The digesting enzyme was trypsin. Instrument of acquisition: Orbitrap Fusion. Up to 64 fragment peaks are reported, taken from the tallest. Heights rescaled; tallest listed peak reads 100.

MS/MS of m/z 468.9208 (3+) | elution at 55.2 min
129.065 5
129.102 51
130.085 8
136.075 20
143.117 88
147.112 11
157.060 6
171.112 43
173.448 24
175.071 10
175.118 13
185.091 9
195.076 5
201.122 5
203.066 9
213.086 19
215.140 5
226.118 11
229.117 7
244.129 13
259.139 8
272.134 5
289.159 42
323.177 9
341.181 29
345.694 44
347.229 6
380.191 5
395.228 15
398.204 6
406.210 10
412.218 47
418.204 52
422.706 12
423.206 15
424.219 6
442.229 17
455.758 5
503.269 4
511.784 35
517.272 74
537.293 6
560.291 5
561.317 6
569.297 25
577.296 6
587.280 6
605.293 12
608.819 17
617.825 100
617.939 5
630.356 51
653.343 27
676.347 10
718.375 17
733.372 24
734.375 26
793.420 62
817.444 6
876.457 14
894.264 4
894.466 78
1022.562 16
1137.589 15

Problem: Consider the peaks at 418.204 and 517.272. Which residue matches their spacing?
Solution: Subtraction gives 99.068, which matches the residue mass of valine (V) (99.068).

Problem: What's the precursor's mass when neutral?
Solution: 1403.741 Da; that is (m/z − 1.00728) times 3.

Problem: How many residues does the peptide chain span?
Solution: A total of 12 residues.

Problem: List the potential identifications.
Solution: VAPDKTYLVENR (0.99)

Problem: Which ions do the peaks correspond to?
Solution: imm(Y) at 136.08, a2+ at 143.12, b2+ at 171.11, y1+ at 175.12, internal PD-CO at 185.09, internal VE-CO at 201.12, internal PD at 213.09, internal VE at 229.12, internal DK at 244.13, y4++ at 259.14, y2-NH3+ at 272.13, y2+ at 289.16, internal PDK at 341.18, y10+++ at 412.22, y3+ at 418.20, internal PDKT at 442.23, y8-NH3++ at 503.27, y8++ at 511.78, y4+ at 517.27, y9-H2O++ at 560.29, y9++ at 569.30, internal PDKTY at 605.29, y10-H2O++ at 608.82, y10++ at 617.83, y5+ at 630.36, y11++ at 653.34, internal PDKTYL at 718.38, y6+ at 793.42, y7-H2O+ at 876.46, y7+ at 894.47, y8+ at 1022.56, y9+ at 1137.59